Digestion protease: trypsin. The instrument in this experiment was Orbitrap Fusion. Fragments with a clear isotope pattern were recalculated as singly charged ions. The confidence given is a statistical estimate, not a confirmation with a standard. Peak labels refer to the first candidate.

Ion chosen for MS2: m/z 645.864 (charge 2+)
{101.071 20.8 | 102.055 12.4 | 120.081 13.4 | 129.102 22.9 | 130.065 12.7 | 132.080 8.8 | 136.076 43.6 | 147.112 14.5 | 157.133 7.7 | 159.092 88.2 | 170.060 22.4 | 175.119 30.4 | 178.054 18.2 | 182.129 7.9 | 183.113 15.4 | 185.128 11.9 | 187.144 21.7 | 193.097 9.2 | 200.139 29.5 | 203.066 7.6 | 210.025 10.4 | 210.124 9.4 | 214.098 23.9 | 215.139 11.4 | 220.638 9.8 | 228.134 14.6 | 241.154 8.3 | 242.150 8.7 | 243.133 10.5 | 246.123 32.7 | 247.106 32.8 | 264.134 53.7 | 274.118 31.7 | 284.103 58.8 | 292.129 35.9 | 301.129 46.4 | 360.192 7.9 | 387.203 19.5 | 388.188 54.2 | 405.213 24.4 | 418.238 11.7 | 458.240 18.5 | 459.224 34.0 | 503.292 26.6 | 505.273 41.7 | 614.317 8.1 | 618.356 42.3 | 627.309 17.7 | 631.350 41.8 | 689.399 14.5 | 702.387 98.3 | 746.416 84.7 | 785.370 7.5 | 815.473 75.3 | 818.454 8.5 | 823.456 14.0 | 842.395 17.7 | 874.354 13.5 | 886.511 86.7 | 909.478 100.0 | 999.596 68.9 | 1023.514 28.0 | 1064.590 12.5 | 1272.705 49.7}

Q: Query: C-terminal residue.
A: R, that is, arginine.

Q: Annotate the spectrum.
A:
101.07	a1
136.08	Y immonium
157.13	internal LA-CO
175.12	y1
185.13	internal LA
228.13	internal GLG
264.13	a2
274.12	b2-H2O
292.13	b2
387.20	b3-H2O
388.19	b3-NH3
405.21	b3
458.24	b4-H2O
459.22	b4-NH3
503.29	y5
631.35	y6
702.39	y7
815.47	y8
886.51	y9
999.60	y10

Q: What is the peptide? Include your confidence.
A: QYLALAQGLGTR
Reliability: high
Runners-up: n/a

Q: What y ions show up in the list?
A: y1, y5, y6, y7, y8, y9 and y10.

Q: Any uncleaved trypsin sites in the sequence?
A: No missed sites.